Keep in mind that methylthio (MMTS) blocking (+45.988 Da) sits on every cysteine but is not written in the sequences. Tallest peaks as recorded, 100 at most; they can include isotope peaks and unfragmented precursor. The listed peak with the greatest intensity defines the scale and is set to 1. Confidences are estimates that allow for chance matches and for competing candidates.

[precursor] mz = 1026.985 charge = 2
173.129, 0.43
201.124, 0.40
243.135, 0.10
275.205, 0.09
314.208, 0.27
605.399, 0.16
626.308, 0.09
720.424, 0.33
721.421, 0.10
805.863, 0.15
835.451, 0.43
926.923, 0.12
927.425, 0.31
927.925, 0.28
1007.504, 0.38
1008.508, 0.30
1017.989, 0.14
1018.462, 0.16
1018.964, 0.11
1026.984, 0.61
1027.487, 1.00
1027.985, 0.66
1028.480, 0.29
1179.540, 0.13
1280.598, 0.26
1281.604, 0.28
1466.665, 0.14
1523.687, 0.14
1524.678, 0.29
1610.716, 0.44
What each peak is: 275.21 (y(2)), 605.40 (y(5)), 720.42 (y(6)), 835.45 (y(7)), 1007.50 (y(9)), 1179.54 (y(11)), 1280.60 (y(12)), 1466.67 (y(14)), 1523.69 (y(15)), 1610.72 (y(16)), 805.86 (y(16) 2+), 926.92 (y(18) 2+), 201.12 (b(2)), 314.21 (b(3)), 626.31 (b(7)-H2O), 173.13 (a(2)), 1017.99 (precursor-H2O 2+), 1018.46 (precursor-NH3 2+), 1026.98 (precursor 2+), 243.14 (internal LE), 721.42 (y(6) isotope), 1008.51 (y(9) isotope), 1018.96 (precursor-NH3 2+ isotope), 1027.49 (precursor 2+ isotope), 1027.99 (precursor 2+ 2nd isotope), 1028.48 (precursor 2+ 3rd isotope), 1281.60 (y(12) isotope)
Likeliest peptide: TVLESGGETGDGDN(+0.98)DTTKKK (prob. 99%)
Formula: C82H137N23O38
Calculated mass: 2051.9495 Da
Intensity explained: 90%
Bond coverage: 12 of 19
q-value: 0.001
Neutral mass: 2051.955 Da

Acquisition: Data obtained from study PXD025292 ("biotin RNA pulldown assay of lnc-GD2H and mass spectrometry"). organism=Mus musculus. Conditions of this sample: strain: C2C12; material: myoblast cell protein extract; treatment: biotinylated lnc-GD2H RNA pulldown; extract: streptavidin RNA pulldown, excised gel band. The protease used was trypsin. Measurements were performed with Q Exactive as the instrument.